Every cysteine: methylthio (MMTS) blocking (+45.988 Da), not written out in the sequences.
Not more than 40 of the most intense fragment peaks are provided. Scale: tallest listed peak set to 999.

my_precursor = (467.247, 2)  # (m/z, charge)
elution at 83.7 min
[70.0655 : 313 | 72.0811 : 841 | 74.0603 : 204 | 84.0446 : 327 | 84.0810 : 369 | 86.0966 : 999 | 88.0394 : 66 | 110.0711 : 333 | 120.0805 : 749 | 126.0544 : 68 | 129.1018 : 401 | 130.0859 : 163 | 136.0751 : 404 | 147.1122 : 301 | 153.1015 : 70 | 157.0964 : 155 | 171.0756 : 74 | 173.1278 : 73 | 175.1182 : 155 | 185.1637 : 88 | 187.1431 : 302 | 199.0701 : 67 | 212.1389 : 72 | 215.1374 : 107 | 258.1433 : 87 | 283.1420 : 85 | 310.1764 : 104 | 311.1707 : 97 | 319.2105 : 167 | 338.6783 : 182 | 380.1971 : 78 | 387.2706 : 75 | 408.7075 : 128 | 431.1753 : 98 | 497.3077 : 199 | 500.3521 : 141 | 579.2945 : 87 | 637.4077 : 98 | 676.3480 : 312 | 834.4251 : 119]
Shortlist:
#1 VGTPICAVK [99%]
Mods: only the fixed ones | Calculated monoisotopic mass: 932.4823 Da | Protein: Eukaryotic translation initiation factor 5B (FUN12, P39730) | Position in protein: 893-901 | Organism: Saccharomyces cerevisiae | Precursor neutral mass: 932.479 Da | Order not fixed by the main ion series: I5-V8
Annotated peaks: 147.1122 (y1) | 579.2945 (y5) | 676.3480 (y6) | 338.6783 (y6++) | 834.4251 (y8) | 157.0964 (b2) | 258.1433 (b3) | 130.0859 (y1-NH3) | 380.1971 (y7-H2O++) | 408.7075 (y8-H2O++) | 129.1018 (a2) | 431.1753 (PICA internal) | 70.0655 (Imm-P) | 72.0811 (Imm-V) | 74.0603 (Imm-T) | 84.0810 (Imm-K-NH3) | 86.0966 (Imm-L/I)

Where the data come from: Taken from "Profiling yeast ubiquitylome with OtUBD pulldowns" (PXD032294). The sample was taken from Saccharomyces cerevisiae. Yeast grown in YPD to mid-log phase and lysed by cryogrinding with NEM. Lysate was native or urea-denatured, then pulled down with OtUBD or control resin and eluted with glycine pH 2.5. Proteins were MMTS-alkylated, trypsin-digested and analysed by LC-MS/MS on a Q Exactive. Sample conditions: material: whole cell lysate, affinity pulldown eluate; medium: YPD; time: mid-exponential phase. The protease here was trypsin. MS used: Q Exactive.